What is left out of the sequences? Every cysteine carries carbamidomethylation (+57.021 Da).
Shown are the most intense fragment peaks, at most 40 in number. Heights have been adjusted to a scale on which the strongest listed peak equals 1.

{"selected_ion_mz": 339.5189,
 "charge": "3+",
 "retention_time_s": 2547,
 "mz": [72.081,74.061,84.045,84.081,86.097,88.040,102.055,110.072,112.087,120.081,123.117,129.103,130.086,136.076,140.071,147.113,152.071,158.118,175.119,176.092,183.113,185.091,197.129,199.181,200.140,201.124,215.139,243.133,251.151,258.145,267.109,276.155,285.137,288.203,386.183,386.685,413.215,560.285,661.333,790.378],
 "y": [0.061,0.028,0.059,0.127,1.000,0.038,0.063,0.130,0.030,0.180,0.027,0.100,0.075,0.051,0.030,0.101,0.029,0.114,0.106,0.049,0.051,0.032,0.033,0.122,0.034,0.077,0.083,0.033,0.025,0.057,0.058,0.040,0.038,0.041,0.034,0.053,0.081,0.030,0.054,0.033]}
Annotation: 147.113 -> y1 +K; 74.061 -> y1++; 276.155 -> y2 +E; 413.215 -> y3 +H; 560.285 -> y4 +F; 661.333 -> y5 +T; 790.378 -> y6 +E; 129.103 -> y1-H2O; 130.086 -> y1-NH3; 258.145 -> y2-H2O; 386.685 -> y6-H2O++; 199.181 -> a2; 215.139 -> internal IE-CO; 243.133 -> internal IE; 267.109 -> internal HE; 285.137 -> internal FH; 386.183 -> internal TFH; 84.045 -> E-H2O immonium; 84.081 -> K-NH3 immonium; 86.097 -> L/I immonium; 102.055 -> E immonium; 110.072 -> H immonium; 120.081 -> F immonium
Sequence: LIETFHEK (prob. 99%)
Elemental formula: C47H73N11O14; Intensity explained: 76%; Backbone bonds with an ion: 6 of 7; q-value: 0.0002; From protein: Abnormal embryogenesis protein 30 (emb-30, P34441); Observed mass: 1015.535 Da; Order taken from the database: none

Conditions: Organisms in this study: Caenorhabditis elegans and Homo sapiens. Protein cleavage by trypsin. Which instrument and fragmentation? Q Exactive HF and HCD.